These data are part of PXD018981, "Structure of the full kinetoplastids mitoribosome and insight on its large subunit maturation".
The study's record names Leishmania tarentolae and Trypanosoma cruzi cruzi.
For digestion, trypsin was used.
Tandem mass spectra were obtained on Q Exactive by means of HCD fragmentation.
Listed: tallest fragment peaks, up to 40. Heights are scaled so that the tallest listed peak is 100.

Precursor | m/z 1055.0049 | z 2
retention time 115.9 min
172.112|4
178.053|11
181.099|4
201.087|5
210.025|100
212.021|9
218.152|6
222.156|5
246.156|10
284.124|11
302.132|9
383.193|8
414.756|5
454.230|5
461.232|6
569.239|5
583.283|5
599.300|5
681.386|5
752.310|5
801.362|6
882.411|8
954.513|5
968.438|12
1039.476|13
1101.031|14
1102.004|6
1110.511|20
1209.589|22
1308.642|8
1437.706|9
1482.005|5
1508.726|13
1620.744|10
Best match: AETVAEAEVVAASTSTMENAK [firm]
PTMs: none; Error: +0.4 ppm; Intensity explained: 47%; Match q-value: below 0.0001; Protein match: tRNA/rRNA methyltransferase SpoU type domain-containing protein (LtaPh_2418100, A0A640KIY7); Protein positions: 48-68; Measured neutral mass: 2107.995 Da; Order taken from the database: A1-E2, V4-E6, S13-M17, E18-N19, A20-K21
Explained peaks:
| m/z | ion |
|---|---|
| 201.087 | b2 |
| 218.152 | y2 |
| 284.124 | b3-H2O |
| 302.132 | b3 |
| 383.193 | b4-H2O |
| 454.230 | b5-H2O |
| 461.232 | y4 |
| 583.283 | b6-H2O |
| 801.362 | b8 |
| 882.411 | b9-H2O |
| 968.438 | y9 |
| 1039.476 | y10 |
| 1110.511 | y11 |
| 1209.589 | y12 |
| 1308.642 | y13 |
| 1437.706 | y14 |
| 1508.726 | y15 |
| 1620.744 | y16-NH3 |